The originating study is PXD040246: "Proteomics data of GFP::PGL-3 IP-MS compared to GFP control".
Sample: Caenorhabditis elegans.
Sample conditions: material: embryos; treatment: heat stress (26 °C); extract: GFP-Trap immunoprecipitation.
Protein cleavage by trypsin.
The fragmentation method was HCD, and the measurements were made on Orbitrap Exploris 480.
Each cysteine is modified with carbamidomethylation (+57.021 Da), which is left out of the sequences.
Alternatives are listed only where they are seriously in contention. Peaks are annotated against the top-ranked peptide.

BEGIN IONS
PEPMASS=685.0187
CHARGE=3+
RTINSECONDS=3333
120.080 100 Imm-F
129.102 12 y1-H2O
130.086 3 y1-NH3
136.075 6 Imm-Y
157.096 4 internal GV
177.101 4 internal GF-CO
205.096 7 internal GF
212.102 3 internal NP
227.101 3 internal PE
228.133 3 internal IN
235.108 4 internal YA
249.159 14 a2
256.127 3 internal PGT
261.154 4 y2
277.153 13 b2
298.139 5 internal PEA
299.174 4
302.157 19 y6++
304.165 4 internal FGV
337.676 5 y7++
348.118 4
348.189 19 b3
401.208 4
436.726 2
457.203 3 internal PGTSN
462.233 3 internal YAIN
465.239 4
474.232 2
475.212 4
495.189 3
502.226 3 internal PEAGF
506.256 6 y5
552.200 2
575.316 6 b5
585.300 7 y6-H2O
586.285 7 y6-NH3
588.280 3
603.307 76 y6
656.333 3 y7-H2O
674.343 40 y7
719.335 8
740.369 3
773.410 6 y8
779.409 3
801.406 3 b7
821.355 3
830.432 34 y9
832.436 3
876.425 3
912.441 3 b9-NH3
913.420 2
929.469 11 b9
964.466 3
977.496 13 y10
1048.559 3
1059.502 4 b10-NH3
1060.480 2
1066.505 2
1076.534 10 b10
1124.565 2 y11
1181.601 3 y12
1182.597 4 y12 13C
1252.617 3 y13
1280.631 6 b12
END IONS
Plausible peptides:
1. LYAINPEAGFFGVAPGTSNK (near certain, 99%)
PTMs: none; Chemical formula: C95H141N23O28; Calculated mass: 2052.0316 Da; Precursor error: +1.3 ppm; Explained intensity: 88%; Bonds covered: 13 of 19; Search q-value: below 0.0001; From protein: Phosphoenolpyruvate carboxykinase [GTP] (pck-2, O02286); Taxon: Caenorhabditis elegans; Precursor neutral mass: 2052.034 Da; Stretches of unproven order: L1-Y2, I4-N5, P6-E7, G16-S18, N19-K20